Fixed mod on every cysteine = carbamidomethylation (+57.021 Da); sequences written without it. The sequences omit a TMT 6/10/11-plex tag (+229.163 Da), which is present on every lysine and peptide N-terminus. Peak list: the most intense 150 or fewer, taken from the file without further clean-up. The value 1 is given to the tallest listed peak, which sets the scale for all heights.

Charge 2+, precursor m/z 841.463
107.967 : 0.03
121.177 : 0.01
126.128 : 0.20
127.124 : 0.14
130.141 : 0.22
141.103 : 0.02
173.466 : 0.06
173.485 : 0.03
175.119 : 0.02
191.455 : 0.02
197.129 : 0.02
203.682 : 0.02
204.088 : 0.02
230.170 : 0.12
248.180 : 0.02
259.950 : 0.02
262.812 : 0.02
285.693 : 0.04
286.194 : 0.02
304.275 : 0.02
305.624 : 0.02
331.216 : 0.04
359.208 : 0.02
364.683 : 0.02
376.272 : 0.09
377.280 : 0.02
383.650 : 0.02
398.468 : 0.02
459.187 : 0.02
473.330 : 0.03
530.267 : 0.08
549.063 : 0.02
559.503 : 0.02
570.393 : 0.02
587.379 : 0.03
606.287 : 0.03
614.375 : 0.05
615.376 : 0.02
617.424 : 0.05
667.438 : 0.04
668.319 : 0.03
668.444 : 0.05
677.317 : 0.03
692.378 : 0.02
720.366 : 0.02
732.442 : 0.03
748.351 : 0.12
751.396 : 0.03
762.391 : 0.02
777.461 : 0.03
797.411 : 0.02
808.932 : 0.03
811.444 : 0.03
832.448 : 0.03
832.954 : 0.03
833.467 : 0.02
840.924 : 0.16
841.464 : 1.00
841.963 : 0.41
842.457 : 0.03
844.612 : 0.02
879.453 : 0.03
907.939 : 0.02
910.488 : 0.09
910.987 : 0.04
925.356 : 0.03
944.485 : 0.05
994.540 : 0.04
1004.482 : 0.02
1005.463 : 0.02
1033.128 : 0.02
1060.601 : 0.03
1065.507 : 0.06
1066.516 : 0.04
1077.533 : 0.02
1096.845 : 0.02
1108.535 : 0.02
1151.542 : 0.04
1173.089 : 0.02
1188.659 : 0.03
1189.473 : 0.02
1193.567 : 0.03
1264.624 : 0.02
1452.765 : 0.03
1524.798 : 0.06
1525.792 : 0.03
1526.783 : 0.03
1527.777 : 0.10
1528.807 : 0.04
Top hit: TYQEQADQLK
Certainty: confident, 99%
PTMs: only the fixed ones
Calculated monoisotopic mass: 1680.9088 Da
Intensity explained: 53%
Source protein: Chloroplast vesicle-inducing protein in plastids 1 (CHLRE_13g583550v5, Q66YD0)
Measured neutral mass: 1680.911 Da
Fragment assignments: y1 +K 376.27; y3 +QL 617.42; y4 +D 732.44; y7 +EQA 1060.60; y8 +Q 1188.66; b1 +T 331.22; b4 +YQE 751.40; b5 +Q 879.45; b7 +AD 1065.51; b8 +Q 1193.57; p-H2O²⁺ 832.45; p²⁺ 841.46; cleaved tag 230.17; tag reporter 126.13; tag reporter 127.12; tag reporter 130.14; p-H2O²⁺ iso1 832.95; p²⁺ iso1 841.96; b7 iso1 1066.52

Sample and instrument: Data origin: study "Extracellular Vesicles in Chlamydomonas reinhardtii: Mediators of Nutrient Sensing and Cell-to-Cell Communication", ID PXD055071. Species: Chlamydomonas reinhardtii. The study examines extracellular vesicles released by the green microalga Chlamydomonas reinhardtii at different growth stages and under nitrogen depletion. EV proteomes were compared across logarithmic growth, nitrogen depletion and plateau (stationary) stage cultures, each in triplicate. Experimental condition: material: extracellular vesicles from culture medium. Digest: trypsin. MS2 spectra: HCD, acquired on Orbitrap Fusion.